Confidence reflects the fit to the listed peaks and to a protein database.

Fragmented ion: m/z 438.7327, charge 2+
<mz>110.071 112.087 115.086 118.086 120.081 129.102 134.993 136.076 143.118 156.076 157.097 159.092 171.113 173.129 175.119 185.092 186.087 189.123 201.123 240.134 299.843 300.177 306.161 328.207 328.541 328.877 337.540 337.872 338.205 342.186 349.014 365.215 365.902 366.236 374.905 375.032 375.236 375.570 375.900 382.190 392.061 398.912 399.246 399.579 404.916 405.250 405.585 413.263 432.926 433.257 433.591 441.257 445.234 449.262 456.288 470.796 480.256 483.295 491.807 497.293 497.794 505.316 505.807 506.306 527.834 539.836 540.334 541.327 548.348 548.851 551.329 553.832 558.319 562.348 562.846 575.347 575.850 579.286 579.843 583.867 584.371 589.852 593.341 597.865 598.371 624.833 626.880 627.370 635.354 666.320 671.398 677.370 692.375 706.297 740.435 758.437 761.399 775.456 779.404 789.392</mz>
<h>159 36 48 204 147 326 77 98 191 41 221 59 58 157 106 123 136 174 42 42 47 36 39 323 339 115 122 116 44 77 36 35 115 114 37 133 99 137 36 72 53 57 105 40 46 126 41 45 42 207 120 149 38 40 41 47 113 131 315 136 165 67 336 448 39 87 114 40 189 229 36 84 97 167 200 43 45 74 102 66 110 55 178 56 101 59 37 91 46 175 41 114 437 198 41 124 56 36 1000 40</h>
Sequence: PSGEFARI (confidence 98%)
Precursor mass error: +0.8 ppm; Intensity explained: 21%; Backbone bonds with an ion: 4 of 7; Protein match: Proliferating cell nuclear antigen (PCNA, P12004); Organism: Homo sapiens
Peaks accounted for:
ion	m/z
y(7)	779.40
y(4)	506.31
y(6)	692.38
a(2)	157.10
F immonium	120.08
b(2)	185.09
y(7)-H2O	761.40
y(5)	635.35
R-NH3 immonium	112.09

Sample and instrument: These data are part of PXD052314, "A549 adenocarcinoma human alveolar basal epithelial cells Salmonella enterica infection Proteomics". The study covers Escherichia coli and Homo sapiens. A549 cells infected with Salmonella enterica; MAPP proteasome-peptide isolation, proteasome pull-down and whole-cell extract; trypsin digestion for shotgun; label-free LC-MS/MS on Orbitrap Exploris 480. Digestion enzyme: none used. Tandem mass spectra were obtained on Orbitrap Exploris 480 by means of HCD fragmentation.